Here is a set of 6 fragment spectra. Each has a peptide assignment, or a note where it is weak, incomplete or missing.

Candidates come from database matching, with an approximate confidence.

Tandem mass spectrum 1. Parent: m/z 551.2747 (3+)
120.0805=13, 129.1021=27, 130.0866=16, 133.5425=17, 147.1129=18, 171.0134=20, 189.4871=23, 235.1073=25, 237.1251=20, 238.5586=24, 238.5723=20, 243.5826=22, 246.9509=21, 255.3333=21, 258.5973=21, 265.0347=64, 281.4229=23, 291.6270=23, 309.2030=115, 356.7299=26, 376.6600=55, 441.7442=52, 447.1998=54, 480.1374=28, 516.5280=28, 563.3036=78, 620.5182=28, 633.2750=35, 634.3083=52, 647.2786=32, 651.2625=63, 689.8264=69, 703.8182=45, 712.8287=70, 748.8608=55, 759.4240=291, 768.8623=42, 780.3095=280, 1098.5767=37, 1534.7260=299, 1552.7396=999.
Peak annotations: 129.1021 [a2]; 130.0866 [y1-17]; 147.1129 [y1]; 563.3036 [y5]; 634.3083 [y11^2]; 651.2625 [b6]; 689.8264 [y12-18^2]; 759.4240 [y7]; 780.3095 [b7]; 1534.7260 [y14-18]; 1552.7396 [y14]
Hits:
1. VGVEVEELPVSESLK plus a calcium ion in place of two protons (+37.947 Da), site not determined [probable]

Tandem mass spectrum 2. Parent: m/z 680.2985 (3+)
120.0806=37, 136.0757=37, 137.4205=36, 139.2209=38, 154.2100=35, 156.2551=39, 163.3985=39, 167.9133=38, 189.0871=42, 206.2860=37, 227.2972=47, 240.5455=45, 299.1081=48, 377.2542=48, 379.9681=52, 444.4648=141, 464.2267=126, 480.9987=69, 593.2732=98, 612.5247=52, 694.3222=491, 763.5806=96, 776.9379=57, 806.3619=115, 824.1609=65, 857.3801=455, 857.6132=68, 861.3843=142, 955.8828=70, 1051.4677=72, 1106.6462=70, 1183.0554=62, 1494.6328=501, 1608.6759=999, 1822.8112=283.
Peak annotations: 136.0757 [immonium Y]; 189.0871 [a2]; 464.2267 [y4]; 593.2732 [y5]; 694.3222 [y6]; 857.3801 [y7]; 861.3843 [y15^2]; 1051.4677 [b10]; 1494.6328 [y13]; 1608.6759 [y14]; 1822.8112 [y16]
Hits:
1. DTTLNGAVEQMYTEMASR plus a sodium ion in place of a proton (+21.982 Da), site not determined [probable]

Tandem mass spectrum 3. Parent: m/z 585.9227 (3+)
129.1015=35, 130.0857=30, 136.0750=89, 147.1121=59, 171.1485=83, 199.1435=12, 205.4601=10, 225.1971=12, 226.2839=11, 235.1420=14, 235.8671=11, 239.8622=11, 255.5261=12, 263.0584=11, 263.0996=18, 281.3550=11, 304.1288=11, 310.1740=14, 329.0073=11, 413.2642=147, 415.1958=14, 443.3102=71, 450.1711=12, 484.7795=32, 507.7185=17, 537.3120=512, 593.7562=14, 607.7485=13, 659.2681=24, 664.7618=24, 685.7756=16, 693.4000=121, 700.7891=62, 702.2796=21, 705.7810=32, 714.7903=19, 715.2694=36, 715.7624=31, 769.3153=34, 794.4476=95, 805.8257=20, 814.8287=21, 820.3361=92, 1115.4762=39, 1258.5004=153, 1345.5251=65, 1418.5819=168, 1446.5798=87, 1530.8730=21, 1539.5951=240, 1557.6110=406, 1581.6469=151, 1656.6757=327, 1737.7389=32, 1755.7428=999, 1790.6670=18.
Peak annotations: nothing assigned
Hits: not identified

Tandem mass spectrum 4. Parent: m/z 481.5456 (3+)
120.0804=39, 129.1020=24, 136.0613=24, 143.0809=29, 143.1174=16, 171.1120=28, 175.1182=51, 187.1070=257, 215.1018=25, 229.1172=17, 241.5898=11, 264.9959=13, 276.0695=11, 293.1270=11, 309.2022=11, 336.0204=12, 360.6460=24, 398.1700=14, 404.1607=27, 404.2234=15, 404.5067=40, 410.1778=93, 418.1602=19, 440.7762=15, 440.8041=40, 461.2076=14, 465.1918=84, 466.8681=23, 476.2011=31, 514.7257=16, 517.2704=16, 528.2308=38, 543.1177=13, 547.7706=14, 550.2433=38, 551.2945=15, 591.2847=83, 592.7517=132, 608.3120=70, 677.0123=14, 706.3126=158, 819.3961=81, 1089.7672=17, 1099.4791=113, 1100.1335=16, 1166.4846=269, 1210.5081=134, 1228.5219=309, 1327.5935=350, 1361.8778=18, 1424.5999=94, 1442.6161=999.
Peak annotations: 120.0804 [immonium F]; 175.1182 [y1]; 187.1070 [a2]; 215.1018 [b2]; 404.2234 [y3]; 410.1778 [y11^3]; 465.1918 [y8^2]; 514.7257 [y9^2]; 550.2433 [y10^2]; 551.2945 [y4]; 591.2847 [y5-17]; 608.3120 [y5]; 1099.4791 [y10]; 1210.5081 [y11-18]; 1228.5219 [y11]; 1327.5935 [y12]; 1442.6161 [parent]
Hits:
1. DVEAVPGEGFQTR with a calcium ion in place of two protons (+37.947 Da) (unlocalised) [probable]

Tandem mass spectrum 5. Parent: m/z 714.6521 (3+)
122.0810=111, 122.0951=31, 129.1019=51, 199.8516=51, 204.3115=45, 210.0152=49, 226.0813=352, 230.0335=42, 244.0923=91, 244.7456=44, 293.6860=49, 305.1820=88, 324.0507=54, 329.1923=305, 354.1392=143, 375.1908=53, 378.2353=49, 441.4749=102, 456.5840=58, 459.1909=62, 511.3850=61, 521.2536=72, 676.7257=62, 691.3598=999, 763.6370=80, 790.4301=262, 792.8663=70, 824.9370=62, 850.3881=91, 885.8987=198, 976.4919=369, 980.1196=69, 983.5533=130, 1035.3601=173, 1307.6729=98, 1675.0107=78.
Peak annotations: 129.1019 [y1-18]; 226.0813 [b2-18]; 244.0923 [b2]; 305.1820 [y3]; 354.1392 [b3-18]; 521.2536 [y5]; 691.3598 [y7]; 790.4301 [y8]; 792.8663 [y15^2]; 850.3881 [y16^2]; 885.8987 [y17^2]; 976.4919 [y10]; 1035.3601 [b9-18]
Hits:
1. ENQADEQDTLGEVGLTDTGK + a sodium ion in place of a proton (+21.982 Da) (site open) [possible]

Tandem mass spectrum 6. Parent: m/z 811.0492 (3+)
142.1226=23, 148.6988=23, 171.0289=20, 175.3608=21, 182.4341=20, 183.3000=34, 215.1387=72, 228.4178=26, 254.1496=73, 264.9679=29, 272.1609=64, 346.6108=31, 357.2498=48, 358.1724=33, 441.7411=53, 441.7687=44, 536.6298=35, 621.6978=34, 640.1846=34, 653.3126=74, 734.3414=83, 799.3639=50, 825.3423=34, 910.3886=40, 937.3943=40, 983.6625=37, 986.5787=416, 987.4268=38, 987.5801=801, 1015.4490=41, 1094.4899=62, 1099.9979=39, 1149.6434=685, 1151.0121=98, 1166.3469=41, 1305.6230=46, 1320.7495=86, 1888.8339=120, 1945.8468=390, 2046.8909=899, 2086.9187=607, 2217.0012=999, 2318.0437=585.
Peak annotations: nothing assigned
Hits: no peptide assigned

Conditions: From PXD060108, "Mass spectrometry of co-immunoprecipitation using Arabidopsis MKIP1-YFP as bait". The sample derives from Arabidopsis thaliana. The protease here was trypsin. The experiment used Q Exactive as its mass spectrometer. Where isotope peaks gave a fragment's charge, it was converted to its singly charged m/z.